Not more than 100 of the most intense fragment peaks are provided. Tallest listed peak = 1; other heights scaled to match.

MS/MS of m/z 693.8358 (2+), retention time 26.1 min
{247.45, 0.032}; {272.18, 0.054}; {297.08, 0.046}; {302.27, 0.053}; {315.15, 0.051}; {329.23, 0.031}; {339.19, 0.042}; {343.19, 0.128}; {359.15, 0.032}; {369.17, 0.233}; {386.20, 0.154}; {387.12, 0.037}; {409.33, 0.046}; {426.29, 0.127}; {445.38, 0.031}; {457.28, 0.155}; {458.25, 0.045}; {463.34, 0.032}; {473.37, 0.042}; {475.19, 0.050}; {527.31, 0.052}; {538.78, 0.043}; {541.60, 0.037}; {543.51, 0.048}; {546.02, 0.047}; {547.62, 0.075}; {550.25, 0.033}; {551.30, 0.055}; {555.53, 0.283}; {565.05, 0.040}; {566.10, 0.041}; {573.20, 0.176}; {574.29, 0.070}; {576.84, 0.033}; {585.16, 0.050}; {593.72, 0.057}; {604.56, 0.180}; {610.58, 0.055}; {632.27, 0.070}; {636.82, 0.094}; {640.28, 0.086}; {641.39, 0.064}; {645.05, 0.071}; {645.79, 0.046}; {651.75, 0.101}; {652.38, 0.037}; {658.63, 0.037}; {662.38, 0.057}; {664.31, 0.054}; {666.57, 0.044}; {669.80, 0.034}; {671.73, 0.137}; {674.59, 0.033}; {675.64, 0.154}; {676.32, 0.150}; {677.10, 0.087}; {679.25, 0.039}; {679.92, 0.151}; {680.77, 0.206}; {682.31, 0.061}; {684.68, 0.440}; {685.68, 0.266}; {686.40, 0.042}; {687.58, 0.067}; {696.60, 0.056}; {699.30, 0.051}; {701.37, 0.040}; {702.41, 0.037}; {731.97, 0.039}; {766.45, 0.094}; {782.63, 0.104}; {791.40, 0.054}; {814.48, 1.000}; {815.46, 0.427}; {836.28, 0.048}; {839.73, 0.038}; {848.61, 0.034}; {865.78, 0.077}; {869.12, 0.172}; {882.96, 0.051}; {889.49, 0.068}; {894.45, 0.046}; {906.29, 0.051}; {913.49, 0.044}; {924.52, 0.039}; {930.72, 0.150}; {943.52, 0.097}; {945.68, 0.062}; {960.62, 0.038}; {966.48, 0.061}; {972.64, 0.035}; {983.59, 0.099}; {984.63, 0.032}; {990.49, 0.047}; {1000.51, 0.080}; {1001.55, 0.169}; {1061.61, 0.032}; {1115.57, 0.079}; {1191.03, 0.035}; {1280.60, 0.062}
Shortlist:
1. EEQGEPLFANPR (prob. 99%)
Modified residues: none
Chemical formula: C60H91N17O21
Calculated monoisotopic mass: 1385.6575 Da
Precursor error: -0.4 ppm
Intensity explained: 38%
Backbone bonds with an ion: 6 of 11
Taxon: Eubacterium limosum
Observed mass: 1385.657 Da
Order not fixed by the main ion series: E1-Q3, P6-F8, P11-R12
Assignments: y(2) at 272.18; a(3) at 359.15; b(3)-H2O or y(3)-NH3 at 369.17; y(3) at 386.20; b(4)-H2O at 426.29; y(4) at 457.28; y(4) isotope at 458.25; b(5) at 573.20; b(5) isotope at 574.29; p-H2O++ at 684.68; y(7) at 814.48; y(7) isotope at 815.46; b(8)-NH3 at 913.49; y(8) at 943.52; y(9)-NH3 or b(9)-H2O at 983.59; y(9) at 1000.51; b(9) at 1001.55; b(10) at 1115.57

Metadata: This sample is of Eubacterium limosum origin. Digested with trypsin. Acquired on Orbitrap Fusion. Fragment m/z values are accurate only to about 0.5.